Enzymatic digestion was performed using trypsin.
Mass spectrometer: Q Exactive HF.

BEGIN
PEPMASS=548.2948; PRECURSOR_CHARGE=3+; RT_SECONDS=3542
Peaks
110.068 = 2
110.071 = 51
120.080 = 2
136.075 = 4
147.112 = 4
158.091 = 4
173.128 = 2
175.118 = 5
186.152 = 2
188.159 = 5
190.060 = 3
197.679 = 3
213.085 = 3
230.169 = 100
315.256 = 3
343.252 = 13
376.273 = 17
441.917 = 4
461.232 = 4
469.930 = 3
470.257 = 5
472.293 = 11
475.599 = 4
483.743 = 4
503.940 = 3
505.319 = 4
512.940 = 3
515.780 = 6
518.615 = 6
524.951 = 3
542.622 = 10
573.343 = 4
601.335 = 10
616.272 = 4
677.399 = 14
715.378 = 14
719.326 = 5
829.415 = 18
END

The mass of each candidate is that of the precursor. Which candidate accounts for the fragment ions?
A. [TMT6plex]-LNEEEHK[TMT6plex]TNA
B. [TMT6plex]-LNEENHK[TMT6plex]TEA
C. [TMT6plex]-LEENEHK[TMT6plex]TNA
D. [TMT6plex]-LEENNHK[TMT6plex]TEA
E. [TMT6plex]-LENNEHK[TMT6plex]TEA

Result: D, [TMT6plex]-LEENNHK[TMT6plex]TEA.

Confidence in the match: 0.98
Explained peaks: whole tag (230.169), Imm-H (110.071), b5 (829.415), y4 (677.399), b4 (715.378), b1 (343.252), b2 (472.293), b3 (601.335), p-NH3+++ (542.622), a3 (573.343), b6++ (483.743), a1 (315.256)